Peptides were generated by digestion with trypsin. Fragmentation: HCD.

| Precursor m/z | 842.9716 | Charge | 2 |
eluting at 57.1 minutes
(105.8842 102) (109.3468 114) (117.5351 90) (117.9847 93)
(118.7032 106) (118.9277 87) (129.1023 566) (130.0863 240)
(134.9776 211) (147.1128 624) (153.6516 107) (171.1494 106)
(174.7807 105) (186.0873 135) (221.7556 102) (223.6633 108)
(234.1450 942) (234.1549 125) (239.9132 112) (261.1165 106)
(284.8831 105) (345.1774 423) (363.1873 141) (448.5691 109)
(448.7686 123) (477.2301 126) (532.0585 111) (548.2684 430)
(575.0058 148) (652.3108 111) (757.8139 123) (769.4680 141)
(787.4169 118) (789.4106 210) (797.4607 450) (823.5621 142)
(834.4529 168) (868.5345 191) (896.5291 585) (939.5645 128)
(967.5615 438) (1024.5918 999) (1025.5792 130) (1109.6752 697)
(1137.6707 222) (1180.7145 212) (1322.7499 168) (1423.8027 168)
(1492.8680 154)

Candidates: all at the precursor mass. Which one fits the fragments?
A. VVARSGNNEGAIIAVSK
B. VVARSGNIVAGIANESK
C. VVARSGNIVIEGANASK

Option B, VVARSGNIVAGIANESK.

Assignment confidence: very high
Annotation: 147.1128 (y1 +K); 234.1450 (y2 +S); 363.1873 (y3 +E); 477.2301 (y4 +N); 548.2684 (y5 +A); 789.4106 (y8 +AGI); 797.4607 (b8); 896.5291 (b9 +V); 448.7686 (b9²⁺); 967.5615 (b10 +A); 1024.5918 (b11 +G); 1137.6707 (b12 +I); 1322.7499 (b14 +AN); 129.1023 (y1-H2O); 130.0863 (y1-NH3); 345.1774 (y3-H2O); 171.1494 (a2); 769.4680 (a8); 868.5345 (a9); 1109.6752 (a12); 834.4529 (parent-NH3²⁺); 186.0873 (internal AN)